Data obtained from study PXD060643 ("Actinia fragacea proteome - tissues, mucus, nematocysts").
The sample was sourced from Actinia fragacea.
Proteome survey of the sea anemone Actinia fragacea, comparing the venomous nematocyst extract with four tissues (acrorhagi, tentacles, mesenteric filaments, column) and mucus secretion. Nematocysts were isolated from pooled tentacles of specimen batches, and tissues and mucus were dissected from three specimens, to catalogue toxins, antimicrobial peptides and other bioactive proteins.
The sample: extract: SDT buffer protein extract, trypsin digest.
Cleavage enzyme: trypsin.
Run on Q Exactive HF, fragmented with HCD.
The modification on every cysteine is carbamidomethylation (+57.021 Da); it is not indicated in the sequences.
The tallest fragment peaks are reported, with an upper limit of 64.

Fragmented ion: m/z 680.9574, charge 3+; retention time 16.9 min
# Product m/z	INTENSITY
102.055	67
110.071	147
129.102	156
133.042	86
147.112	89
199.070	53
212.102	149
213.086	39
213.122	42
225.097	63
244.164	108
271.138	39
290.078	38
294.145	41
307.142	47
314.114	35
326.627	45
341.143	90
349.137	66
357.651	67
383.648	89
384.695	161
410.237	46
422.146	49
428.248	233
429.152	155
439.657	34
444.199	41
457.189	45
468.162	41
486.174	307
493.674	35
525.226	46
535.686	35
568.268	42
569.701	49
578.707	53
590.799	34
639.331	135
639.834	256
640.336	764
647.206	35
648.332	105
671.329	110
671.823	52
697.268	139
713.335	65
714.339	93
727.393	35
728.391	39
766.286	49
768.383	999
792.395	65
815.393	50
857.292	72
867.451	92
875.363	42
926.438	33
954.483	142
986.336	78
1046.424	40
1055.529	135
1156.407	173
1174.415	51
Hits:
1. HSTCPNCETSVPNEPSPK | 90%
Modifications: only the fixed ones
Elemental formula: C82H129N25O32S2
Calculated monoisotopic mass: 2039.8677 Da
Precursor mass error: -8.5 ppm
Protein match: LOW QUALITY PROTEIN: sodium/hydrogen exchanger 10-like (LOC116286335, A0A6P8H7G4)
Position in protein: 495-512
Residues whose order the peaks leave open: H1-S2, T3-C4, P5-N6, N13-E14, P15-S16
Annotated peaks:
m/z 102.055: immonium E
m/z 110.071: immonium H
m/z 129.102: y1-H2O
m/z 133.042: immonium C(cam)
m/z 147.112: y1
m/z 212.102: internal PN
m/z 225.097: b2
m/z 244.164: y2
m/z 290.078: internal CE
m/z 341.143: internal PNE
m/z 349.137: b6(2+)
m/z 384.695: y7(2+)
m/z 410.237: y4-H2O
m/z 428.248: y4
m/z 429.152: b7(2+)
m/z 468.162: b4-H2O
m/z 486.174: b4
m/z 493.674: b8(2+)
m/z 525.226: internal PNEPS
m/z 535.686: b9-NH3(2+)
m/z 578.707: b10-H2O(2+)
m/z 671.329: y6
m/z 697.268: b6
m/z 768.383: y7
m/z 857.292: b7
m/z 867.451: y8
m/z 954.483: y9
m/z 986.336: b8
m/z 1055.529: y10
m/z 1156.407: b10-H2O
m/z 1174.415: b10